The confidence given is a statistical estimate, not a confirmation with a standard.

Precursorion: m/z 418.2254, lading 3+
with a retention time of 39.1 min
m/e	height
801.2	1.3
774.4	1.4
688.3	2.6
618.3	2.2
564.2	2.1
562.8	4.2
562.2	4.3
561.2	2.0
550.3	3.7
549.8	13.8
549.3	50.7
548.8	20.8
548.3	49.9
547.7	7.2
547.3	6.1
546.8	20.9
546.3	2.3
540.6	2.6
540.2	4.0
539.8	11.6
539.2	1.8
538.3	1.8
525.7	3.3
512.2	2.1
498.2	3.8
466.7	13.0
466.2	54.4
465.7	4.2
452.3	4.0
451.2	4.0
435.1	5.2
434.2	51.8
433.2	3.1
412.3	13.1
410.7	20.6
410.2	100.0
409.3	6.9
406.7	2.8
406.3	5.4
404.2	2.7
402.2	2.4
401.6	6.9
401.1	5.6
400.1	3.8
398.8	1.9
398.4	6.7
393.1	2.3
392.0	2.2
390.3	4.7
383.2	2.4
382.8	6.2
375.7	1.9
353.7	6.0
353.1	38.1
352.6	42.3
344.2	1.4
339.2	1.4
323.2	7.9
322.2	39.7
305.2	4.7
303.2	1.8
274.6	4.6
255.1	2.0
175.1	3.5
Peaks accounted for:
ion	m/z
y1	175.1
y4++	274.6
y2-NH3	305.2
y2	322.2
y5++	352.6
a1	406.3
y6++	410.2
prec-H2O+++	412.3
y3-H2O	433.2
b1	434.2
b1 M+1	435.1
y3	451.2
b5++	466.2
b6++	539.8
y4	548.3
b2	549.3
b3-NH3	688.3
Interpretation: (+304.21)-EDRPEFR [confident]
Molecular formula: C48[13C]7H86N14[15N]2O17
Precursor mass error: +0.9 ppm
Matched intensity: 62%
Backbone bonds with an ion: 6 of 6
Neutral mass: 1251.654 Da

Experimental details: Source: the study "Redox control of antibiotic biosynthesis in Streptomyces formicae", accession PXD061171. Sample source (organism): Streptomyces formicae. Conditions of this sample: material: whole-cell biomass; medium: SFM agar; time: 5 days growth. Protein cleavage by trypsin. Which instrument and fragmentation? Orbitrap Eclipse and CID. Fragment tolerance: 0.5 m/z.